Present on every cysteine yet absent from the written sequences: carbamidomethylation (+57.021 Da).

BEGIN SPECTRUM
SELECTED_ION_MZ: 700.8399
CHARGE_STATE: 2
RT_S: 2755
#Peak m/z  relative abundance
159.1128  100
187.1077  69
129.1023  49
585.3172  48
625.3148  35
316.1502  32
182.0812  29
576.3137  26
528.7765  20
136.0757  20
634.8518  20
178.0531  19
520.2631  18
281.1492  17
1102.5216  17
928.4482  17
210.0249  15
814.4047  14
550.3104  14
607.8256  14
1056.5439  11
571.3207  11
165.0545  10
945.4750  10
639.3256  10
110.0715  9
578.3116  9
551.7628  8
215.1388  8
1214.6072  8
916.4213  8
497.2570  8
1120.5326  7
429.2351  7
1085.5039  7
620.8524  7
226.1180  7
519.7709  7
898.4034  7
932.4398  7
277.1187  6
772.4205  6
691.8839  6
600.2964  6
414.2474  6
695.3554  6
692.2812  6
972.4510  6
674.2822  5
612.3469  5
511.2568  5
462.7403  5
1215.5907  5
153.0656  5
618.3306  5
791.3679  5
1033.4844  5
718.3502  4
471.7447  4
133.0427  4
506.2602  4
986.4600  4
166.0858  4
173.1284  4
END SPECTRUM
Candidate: SVEIKNTCTSVY
How sure: high, 99%
Modifications: only the fixed ones | Chemical formula: C59H97N15O22S | Calculated monoisotopic mass: 1399.6653 Da | Matched intensity: 37% | Bond coverage: 6 of 11 | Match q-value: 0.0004 | Protein match: DNA-dependent protein kinase catalytic subunit (PRKDC, P78527) | Neutral mass: 1399.665 Da | Residues whose order the peaks leave open: S1-V2, K5-T7, C8-S10
Annotated peaks: 182.0812 [y1] | 281.1492 [y2] | 972.4510 [y8] | 187.1077 [b2] | 316.1502 [b3] | 429.2351 [b4] | 772.4205 [b7] | 1120.5326 [b10] | 1102.5216 [b10-H2O] | 551.7628 [b10-H2O++] | 159.1128 [a2] | 133.0427 [Imm-C(cam)] | 136.0757 [Imm-Y]

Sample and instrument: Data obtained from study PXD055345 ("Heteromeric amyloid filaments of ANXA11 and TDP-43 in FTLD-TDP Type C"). The sample analysed here came from Homo sapiens. Conditions of this sample: material: prefrontal cortex, sarkosyl-insoluble filament extract; clinical group: FTLD-TDP type C; extract: sarkosyl-insoluble, chymotrypsin digest; fraction: 3. Digestion: chymotrypsin. Instrument and fragmentation method: Q Exactive Plus, HCD.